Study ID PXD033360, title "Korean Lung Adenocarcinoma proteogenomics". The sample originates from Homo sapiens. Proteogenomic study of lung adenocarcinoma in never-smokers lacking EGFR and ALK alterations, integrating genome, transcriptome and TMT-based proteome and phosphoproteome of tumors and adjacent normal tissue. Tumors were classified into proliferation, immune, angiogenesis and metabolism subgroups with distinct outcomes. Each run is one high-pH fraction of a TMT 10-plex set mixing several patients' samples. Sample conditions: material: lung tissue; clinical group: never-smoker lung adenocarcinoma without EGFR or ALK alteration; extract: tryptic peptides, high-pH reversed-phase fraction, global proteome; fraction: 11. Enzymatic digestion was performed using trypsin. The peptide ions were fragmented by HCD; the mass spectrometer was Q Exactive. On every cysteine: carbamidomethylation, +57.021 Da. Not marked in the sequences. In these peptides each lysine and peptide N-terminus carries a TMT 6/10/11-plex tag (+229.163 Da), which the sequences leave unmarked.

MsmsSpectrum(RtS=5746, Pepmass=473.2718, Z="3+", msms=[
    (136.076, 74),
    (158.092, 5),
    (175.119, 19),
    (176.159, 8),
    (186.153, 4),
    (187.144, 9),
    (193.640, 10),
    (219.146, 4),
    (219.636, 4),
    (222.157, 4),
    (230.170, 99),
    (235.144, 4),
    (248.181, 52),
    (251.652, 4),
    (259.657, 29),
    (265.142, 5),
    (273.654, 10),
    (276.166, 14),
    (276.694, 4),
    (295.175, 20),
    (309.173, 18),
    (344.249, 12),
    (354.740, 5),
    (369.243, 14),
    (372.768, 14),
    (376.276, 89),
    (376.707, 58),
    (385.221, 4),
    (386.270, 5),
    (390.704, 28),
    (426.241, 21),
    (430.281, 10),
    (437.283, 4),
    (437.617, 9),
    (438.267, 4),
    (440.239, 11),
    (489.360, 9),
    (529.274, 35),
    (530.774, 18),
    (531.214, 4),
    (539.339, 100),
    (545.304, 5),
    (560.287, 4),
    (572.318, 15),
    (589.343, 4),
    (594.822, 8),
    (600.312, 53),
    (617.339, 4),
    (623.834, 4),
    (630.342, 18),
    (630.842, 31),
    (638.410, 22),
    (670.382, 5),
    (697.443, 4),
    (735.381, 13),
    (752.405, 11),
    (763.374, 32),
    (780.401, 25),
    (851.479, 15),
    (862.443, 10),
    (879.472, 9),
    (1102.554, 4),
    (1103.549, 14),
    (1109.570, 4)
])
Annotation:
376.276,y1
539.339,y2
638.410,y3
386.270,b1
193.640,b1++
273.654,b2++
617.339,b3
309.173,b3++
780.401,b4
390.704,b4++
879.472,b5
440.239,b5++
529.274,b2-NH3
265.142,b2-NH3++
600.312,b3-NH3
763.374,b4-NH3
862.443,b5-NH3
589.343,a3
752.405,a4
851.479,a5
136.076,Y immonium
230.170,cleaved tag
Leading candidate: RCAYVYK [0.99]
Precursor error: -1.2 ppm; Backbone bonds with an ion: 6 of 6; Source protein: Large ribosomal subunit protein eL33 (RPL35A, P18077); Residues: 46-52; Taxon: Homo sapiens; Residues whose order the peaks leave open: none